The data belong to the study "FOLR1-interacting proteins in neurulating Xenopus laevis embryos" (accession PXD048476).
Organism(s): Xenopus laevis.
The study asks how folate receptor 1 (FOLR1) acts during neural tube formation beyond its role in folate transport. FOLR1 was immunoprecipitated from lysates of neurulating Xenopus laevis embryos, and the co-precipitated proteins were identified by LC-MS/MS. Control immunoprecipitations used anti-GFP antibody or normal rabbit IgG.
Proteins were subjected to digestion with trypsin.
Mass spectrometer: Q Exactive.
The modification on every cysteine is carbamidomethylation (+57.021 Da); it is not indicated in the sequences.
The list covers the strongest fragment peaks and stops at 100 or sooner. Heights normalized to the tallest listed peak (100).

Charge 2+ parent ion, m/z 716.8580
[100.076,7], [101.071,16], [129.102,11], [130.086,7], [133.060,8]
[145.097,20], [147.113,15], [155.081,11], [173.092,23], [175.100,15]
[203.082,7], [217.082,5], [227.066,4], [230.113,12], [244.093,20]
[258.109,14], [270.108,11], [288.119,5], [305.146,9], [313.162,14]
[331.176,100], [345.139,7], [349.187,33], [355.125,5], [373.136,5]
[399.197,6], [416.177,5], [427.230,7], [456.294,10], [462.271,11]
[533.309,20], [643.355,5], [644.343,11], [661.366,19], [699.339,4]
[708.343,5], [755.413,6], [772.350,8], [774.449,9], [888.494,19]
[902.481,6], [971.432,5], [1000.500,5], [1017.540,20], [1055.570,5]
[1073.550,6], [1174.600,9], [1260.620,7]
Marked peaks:
| m/z | ion |
|---|---|
| 147.11 | y1 |
| 349.19 | y2 |
| 462.27 | y3 |
| 533.31 | y4 |
| 661.37 | y5 |
| 774.45 | y6 |
| 888.49 | y7 |
| 1017.54 | y8 |
| 1260.62 | y10 |
| 173.09 | b2 |
| 288.12 | b3 |
| 416.18 | b4 |
| 772.35 | b7 |
| 129.10 | y1-H2O |
| 130.09 | y1-NH3 |
| 331.18 | y2-H2O |
| 644.34 | y5-NH3 |
| 155.08 | b2-H2O |
| 270.11 | b3-H2O |
| 145.10 | a2 |
| 708.34 | parent-NH3^2 |
| 217.08 | internal TD |
| 230.11 | internal QE-CO |
| 244.09 | internal DQ |
| 258.11 | internal QE |
| 345.14 | internal TDQ |
| 355.13 | internal DQE-H2O |
| 373.14 | internal DQE |
| 427.23 | internal NIQA |
| 101.07 | imm Q |
Possible sequences: {"ATDQENIQAIW[+15.9949]K": 0.90}
Theoretical neutral mass: 1431.6994 Da | Intensity explained: 78% | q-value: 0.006